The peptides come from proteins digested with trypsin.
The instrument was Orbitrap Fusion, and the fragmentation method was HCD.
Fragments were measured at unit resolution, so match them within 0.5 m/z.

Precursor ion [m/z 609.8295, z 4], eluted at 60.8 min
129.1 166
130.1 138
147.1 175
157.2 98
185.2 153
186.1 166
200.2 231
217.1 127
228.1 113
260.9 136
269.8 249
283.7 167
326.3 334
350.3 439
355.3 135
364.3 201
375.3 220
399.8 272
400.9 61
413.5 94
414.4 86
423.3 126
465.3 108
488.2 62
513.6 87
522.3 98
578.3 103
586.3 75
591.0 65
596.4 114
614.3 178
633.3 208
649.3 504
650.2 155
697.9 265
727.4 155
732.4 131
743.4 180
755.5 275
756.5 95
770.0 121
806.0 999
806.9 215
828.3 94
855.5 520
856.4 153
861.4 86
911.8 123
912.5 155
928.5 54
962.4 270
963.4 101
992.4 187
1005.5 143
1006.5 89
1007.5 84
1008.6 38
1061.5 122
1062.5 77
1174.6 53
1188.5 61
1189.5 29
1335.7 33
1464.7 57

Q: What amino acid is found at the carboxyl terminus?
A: Lysine, symbol K.

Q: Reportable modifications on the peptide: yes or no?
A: No, there is none to report.

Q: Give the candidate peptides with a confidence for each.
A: RKPTMLVTDLTLRFDPEFEK [99%]

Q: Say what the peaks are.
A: 129.1 (a1 or y1-H2O) | 147.1 (y1) | 364.3 (b6^2+ or b3-H2O) | 423.3 (y3) | 465.3 (b4-H2O) | 578.3 (b10^2+) | 586.3 (a5) | 614.3 (b5) | 649.3 (y5) | 650.2 (y5 M+1) | 697.9 (y11^2+) | 727.4 (b6) | 755.5 (y12^2+) | 806.0 (y13^2+) | 855.5 (y14^2+)

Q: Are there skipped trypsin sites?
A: Count: 2. Location: after R1 and R13.

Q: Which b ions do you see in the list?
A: b5, b6 and b10.

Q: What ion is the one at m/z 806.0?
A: m/z 806.0 represents y13^2+, namely the last 13 residues (TDLTLRFDPEFEK), charge 2+.